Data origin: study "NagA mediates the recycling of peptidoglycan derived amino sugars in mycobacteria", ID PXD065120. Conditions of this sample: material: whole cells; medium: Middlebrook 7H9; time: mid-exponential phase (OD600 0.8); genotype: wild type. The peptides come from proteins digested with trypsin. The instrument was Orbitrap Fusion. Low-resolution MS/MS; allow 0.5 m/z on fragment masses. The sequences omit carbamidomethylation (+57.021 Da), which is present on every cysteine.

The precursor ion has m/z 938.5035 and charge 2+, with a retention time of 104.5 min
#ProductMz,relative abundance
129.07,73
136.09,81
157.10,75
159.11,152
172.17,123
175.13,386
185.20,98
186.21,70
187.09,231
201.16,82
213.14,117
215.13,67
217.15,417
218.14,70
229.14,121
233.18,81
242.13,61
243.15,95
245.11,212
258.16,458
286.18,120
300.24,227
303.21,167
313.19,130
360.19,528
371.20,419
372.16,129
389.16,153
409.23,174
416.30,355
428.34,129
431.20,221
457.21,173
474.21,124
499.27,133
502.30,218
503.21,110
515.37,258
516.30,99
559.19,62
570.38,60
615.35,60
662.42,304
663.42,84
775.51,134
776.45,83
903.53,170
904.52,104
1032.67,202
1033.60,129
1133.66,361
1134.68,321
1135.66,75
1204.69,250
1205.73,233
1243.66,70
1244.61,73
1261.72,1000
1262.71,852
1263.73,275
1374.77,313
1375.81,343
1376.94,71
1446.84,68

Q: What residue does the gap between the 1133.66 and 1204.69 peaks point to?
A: The residue mass of alanine (A) is 71.04, which matches the gap of 71.03.

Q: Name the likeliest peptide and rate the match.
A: MLDAALGATEQLFVLQR
Estimated confidence: high, 99%

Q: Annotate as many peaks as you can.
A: 175.13 [y1], 303.21 [y2], 416.30 [y3], 515.37 [y4], 662.42 [y5], 775.51 [y6], 903.53 [y7], 1032.67 [y8], 1133.66 [y9], 1204.69 [y10], 1261.72 [y11], 1374.77 [y12], 245.11 [b2], 360.19 [b3], 431.20 [b4], 502.30 [b5], 615.35 [b6], 157.10 [y1-H2O], 286.18 [y2-NH3], 1243.66 [y11-H2O], 1244.61 [y11-NH3], 217.15 [a2], 474.21 [a5], 516.30 [y4 iso1], 663.42 [y5 iso1], 776.45 [y6 iso1], 904.52 [y7 iso1], 1033.60 [y8 iso1], 1134.68 [y9 iso1], 1205.73 [y10 iso1], 1262.71 [y11 iso1]

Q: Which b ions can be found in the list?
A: b2, b3, b4, b5 and b6.

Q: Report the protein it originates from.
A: Ribonuclease PH (rph, A0R1W8), residues 220 to 236.

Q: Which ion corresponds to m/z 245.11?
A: m/z 245.11 = b2; the first 2 residues (ML), charge 1+.

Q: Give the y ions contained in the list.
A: y1, y2, y3, y4, y5, y6, y7, y8, y9, y10, y11 and y12.